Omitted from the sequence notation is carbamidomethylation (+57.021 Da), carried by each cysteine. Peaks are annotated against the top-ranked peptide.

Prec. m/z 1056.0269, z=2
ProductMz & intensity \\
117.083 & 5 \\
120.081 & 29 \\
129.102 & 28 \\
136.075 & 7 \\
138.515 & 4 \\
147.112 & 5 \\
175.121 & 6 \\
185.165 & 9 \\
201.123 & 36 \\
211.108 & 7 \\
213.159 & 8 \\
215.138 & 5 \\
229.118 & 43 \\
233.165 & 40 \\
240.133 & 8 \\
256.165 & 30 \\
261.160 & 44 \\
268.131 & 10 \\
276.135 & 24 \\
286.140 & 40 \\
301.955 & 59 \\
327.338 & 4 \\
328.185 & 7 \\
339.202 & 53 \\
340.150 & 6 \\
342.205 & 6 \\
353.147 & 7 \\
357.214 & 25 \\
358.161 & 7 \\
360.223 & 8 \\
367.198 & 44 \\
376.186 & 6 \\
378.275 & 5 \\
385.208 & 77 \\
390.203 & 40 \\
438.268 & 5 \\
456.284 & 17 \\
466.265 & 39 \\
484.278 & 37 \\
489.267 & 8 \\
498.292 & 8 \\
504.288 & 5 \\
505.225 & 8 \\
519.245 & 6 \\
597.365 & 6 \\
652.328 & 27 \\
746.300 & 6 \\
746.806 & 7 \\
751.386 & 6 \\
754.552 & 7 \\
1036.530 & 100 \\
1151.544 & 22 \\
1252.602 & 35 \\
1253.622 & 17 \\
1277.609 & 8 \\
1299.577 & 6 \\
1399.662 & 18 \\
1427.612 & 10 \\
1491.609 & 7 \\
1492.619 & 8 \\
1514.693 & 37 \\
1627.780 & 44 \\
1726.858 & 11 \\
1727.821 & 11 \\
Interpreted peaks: [(147.112, "y_1"), (360.223, "y_3"), (489.267, "y_4"), (652.328, "y_5"), (751.386, "y_6"), (1036.530, "y_9"), (1151.544, "y_10"), (1252.602, "y_11"), (1399.662, "y_12"), (1514.693, "y_13"), (1627.780, "y_14"), (1726.858, "y_15"), (229.118, "b_2"), (286.140, "b_3"), (385.208, "b_4"), (484.278, "b_5"), (597.365, "b_6"), (129.102, "y_1-H2O"), (211.108, "b_2-H2O"), (268.131, "b_3-H2O"), (367.198, "b_4-H2O"), (466.265, "b_5-H2O"), (201.123, "a_2"), (357.214, "a_4"), (456.284, "a_5"), (185.165, "internal VI-CO"), (213.159, "internal VI"), (256.165, "internal VGV"), (328.185, "internal VID"), (376.186, "internal IDF"), (120.081, "immonium F"), (136.075, "immonium Y")]
Matches: {"EVGVVIDFTDPSTVYENVK": "confident, 99%"}
Modified residues: none
Calculated monoisotopic mass: 2110.0470 Da
Mass error: -3.7 ppm
Intensity explained: 65%
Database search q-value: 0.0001
Measured neutral mass: 2110.039 Da

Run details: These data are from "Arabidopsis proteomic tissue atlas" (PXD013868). The sample comes from Arabidopsis thaliana. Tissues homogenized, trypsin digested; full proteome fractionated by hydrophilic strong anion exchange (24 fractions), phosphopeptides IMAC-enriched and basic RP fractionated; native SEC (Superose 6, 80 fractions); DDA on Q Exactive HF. Experimental condition: strain: Columbia-0; genotype: wild type. Proteolysis was carried out with trypsin. For these measurements the instrument was Q Exactive HF and fragmentation was done by HCD.